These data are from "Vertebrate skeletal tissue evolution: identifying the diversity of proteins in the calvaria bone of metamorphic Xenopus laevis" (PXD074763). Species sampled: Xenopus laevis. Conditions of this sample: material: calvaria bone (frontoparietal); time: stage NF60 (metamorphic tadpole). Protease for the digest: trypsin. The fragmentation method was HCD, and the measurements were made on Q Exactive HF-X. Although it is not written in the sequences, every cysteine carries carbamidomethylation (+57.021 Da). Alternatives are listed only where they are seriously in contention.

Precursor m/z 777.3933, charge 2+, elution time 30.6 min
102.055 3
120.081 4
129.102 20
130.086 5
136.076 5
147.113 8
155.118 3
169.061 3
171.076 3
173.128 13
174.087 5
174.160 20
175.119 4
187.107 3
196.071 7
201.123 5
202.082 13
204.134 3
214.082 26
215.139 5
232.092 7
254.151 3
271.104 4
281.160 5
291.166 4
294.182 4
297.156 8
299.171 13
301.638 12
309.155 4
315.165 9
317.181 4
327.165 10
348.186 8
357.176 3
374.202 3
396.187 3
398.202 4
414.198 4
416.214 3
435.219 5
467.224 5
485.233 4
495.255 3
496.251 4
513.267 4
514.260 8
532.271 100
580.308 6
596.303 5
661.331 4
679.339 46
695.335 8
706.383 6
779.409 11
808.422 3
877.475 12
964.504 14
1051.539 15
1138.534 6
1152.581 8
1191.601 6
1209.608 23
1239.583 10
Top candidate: GSSIGTSSVVFPSGSGK (99%)
Elemental formula: C66H108N18O25
Share of listed intensity explained: 64%
Cleavages seen: 13 of 16
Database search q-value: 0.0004
Neutral mass: 1552.772 Da
Identified fragments: y1 147.113, y2 204.134, y3 291.166, y4 348.186, y5 435.219, y6 532.271, y7 679.339, y9 877.475, y10 964.504, y11 1051.539, y12 1152.581, y13 1209.608, b3 232.092, y1-H2O 129.102, y1-NH3 130.086, y2-NH3 187.107, y6-H2O 514.260, y7-H2O 661.331, y13-H2O 1191.601, y13-H2O^2 596.303, b3-H2O 214.082, b4-H2O 327.165, b6-H2O 485.233, internal-SI-CO 173.128, internal-SI 201.123, internal-GSG 202.082, imm F 120.081